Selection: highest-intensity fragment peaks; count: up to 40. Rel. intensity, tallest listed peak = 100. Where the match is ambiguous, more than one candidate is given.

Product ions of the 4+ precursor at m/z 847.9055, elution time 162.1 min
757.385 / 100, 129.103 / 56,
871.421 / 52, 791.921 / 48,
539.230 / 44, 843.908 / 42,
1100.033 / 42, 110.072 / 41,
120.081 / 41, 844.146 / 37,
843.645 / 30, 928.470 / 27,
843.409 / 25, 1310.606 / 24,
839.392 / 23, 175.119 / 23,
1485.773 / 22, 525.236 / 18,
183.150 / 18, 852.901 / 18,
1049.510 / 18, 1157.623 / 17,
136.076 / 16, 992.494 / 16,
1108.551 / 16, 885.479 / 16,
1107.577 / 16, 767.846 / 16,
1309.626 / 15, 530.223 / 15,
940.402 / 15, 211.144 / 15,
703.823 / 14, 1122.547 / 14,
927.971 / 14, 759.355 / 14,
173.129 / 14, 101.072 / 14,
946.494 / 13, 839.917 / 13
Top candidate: EGSTHNWQHITDQIGMFCFTGLKPEQVER
ID confidence: fairly confident, 90%
Modified residues: none | Error: +4.8 ppm | Matched intensity: 53% | Backbone bonds with an ion: 10 of 28 | From protein: Aspartate aminotransferase, mitochondrial (GOT2, P00505) | Measured neutral mass: 3387.593 Da | Stretches of unproven order: E1-Q8, D12-Q13, M16-L22, P24-E28
Fragment ions:
175.119,y1 +R
757.385,y6
885.479,y7 +K
871.421,y15(2+)
927.971,y16(2+) +I
1049.510,y18(2+) +DQ
1100.033,y19(2+) +T
940.402,b8
539.230,b9(2+) +H
767.846,b13(2+)
852.901,b15(2+) +IG
530.223,b9-H2O(2+)
843.409,precursor-H2O(4+)
843.645,precursor-NH3(4+)
101.072,Q immonium
110.072,H immonium
120.081,F immonium
928.470,y16(2+) M+1

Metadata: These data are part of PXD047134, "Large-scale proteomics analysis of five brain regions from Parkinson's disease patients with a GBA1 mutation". Taxonomy: Homo sapiens. The sample: material: brain tissue; clinical group: idiopathic Parkinson's disease. The peptides result from digestion with trypsin. MS instrument: Q Exactive HF | fragmentation: HCD.